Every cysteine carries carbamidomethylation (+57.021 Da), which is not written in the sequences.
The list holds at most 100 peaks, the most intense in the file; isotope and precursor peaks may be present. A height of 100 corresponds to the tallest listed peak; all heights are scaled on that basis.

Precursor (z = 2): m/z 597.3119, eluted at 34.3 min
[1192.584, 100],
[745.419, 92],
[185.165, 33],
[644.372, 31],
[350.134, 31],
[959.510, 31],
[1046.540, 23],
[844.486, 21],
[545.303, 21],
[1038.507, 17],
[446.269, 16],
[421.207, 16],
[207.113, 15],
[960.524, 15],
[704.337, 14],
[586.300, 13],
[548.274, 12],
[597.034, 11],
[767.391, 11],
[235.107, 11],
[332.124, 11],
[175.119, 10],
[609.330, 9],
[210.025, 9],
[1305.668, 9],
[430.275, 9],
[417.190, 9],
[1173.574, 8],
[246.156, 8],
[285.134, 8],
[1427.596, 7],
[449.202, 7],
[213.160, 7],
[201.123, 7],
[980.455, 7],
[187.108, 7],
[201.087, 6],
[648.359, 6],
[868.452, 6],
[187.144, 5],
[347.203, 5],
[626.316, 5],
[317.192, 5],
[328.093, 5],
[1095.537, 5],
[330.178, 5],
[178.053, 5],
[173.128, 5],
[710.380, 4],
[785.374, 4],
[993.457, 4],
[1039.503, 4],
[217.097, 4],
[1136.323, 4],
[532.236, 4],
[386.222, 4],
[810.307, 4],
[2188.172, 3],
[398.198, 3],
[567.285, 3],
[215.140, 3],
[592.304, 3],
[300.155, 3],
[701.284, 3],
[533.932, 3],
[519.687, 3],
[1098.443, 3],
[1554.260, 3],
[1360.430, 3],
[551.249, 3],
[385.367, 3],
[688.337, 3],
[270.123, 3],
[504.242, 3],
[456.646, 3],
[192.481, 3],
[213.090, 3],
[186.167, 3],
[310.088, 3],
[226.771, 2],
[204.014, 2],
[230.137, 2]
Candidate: FSDVTVDLAAR - 0.99
Elemental formula: C52H84N14O18
Calculated mass: 1192.6088 Da
Error: +0.4 ppm
Intensity explained: 43%
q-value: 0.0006
Ions assigned: 175.12 is y1 | 246.16 is y2 | 317.19 is y3 | 430.28 is y4 | 545.30 is y5 | 644.37 is y6 | 745.42 is y7 | 844.49 is y8 | 959.51 is y9 | 1046.54 is y10 | 235.11 is b2 | 350.13 is b3 | 449.20 is b4 | 217.10 is b2-H2O | 332.12 is b3-H2O | 532.24 is b5-H2O | 207.11 is a2 | 421.21 is a4 | 173.13 is VT-CO internal | 201.12 is VT internal | 300.16 is DLA internal

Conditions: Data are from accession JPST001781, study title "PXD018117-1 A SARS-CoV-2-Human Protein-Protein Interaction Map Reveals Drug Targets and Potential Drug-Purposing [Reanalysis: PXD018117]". Tagged SARS-CoV-2 proteins expressed in human cells, affinity purified with interacting host proteins, digested and analysed by LC-MS/MS on a Q Exactive Plus; results processed with MaxQuant. For digestion, trypsin was used. Instrument of acquisition: Q Exactive Plus.